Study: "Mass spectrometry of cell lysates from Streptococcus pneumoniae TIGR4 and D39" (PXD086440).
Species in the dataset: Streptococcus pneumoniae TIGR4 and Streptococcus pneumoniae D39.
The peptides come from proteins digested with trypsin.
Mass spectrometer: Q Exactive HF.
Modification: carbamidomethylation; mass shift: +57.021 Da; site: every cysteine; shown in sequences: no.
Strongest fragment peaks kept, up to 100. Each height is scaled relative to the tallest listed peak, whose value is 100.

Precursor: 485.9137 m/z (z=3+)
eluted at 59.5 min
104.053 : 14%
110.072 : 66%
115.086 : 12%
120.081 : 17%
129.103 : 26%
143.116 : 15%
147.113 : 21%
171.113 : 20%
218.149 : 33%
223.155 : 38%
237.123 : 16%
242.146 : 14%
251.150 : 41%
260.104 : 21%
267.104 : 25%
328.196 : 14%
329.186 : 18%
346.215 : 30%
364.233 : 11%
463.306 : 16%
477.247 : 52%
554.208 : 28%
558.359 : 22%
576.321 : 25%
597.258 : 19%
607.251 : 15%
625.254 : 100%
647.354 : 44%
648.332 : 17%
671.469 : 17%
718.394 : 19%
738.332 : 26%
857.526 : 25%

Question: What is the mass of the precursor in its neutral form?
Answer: From (m/z − 1.00728) × 3 we get 1454.719 Da.

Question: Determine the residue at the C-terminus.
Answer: K (lysine).

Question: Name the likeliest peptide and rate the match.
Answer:
- HEETGALAAVMQAK (confidence 99%)

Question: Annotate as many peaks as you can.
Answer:
625.25 → b6
110.07 → immonium H
477.25 → y4
647.35 → y6
218.15 → y2
346.22 → y3
738.33 → b7
129.10 → y1-H2O
576.32 → y5
267.10 → b2
260.10 → int. MQ
147.11 → y1
171.11 → int. AV
718.39 → y7
597.26 → a6
329.19 → y3-NH3
607.25 → b6-H2O
143.12 → int. AV-CO
104.05 → immonium M
328.20 → y3-H2O